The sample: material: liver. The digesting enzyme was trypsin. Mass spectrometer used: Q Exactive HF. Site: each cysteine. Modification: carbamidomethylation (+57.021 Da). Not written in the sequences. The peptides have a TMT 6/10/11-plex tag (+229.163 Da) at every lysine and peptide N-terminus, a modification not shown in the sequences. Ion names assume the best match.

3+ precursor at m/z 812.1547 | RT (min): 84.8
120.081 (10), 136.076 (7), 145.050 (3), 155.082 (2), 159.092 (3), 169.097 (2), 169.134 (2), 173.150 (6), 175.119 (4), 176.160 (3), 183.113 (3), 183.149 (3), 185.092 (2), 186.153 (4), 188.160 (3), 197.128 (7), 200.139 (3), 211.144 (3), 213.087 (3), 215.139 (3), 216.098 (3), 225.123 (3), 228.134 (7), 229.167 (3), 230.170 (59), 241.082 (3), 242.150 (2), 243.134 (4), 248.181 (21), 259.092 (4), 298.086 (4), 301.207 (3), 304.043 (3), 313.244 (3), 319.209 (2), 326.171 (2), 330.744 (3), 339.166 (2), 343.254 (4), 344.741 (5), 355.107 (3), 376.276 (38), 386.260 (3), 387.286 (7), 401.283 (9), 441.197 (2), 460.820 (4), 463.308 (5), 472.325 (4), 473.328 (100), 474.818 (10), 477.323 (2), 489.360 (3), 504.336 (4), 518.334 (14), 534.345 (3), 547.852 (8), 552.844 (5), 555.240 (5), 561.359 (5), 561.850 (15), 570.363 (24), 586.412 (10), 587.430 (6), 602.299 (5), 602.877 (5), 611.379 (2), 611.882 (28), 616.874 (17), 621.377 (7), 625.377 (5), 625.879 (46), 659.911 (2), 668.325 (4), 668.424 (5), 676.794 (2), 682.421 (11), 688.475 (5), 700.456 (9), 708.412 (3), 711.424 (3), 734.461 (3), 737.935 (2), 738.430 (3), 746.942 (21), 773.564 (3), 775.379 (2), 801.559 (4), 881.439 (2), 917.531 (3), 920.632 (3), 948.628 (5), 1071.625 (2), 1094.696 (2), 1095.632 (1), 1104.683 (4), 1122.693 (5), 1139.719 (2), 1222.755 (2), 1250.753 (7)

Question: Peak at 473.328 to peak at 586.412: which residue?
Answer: The distance between the peaks is 113.084, which fits the residue mass of leucine or isoleucine (L/I), 113.084.

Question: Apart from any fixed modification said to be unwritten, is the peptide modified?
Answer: No, none to report.

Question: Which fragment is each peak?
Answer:
120.081: imm. F
183.149: LP-CO internal
197.128: TL-H2O internal
200.139: LN-CO internal
211.144: LP internal
215.139: TL internal
216.098: SQ internal
225.123: IE-H2O internal
228.134: LN internal
230.170: intact tag
241.082: EE-H2O internal
242.150: QI internal
243.134: IE internal
259.092: EE internal
344.741: b2^2
376.276: y1
401.283: b3^2
473.328: y2
474.818: b4^2
518.334: b5^2
552.844: b6-H2O^2
561.850: b6^2
586.412: y3
587.430: b1
616.874: b7-H2O^2
625.879: b7^2
682.421: b8^2
688.475: b2
700.456: y4
737.935: b9-H2O^2
738.430: b9-NH3^2
746.942: b9^2
773.564: a3
801.559: b3
920.632: a4
948.628: b4
1071.625: y7
1094.696: a6
1104.683: b6-H2O
1122.693: b6
1222.755: a7
1250.753: b7

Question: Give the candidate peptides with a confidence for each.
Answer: KTLFSSQIEELNLPK - 0.99

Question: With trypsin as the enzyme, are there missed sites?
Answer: 1, on the C-terminal side of K1.

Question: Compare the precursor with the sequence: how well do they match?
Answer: From the calculated m/z, 812.1557, an error of -1.2 ppm follows.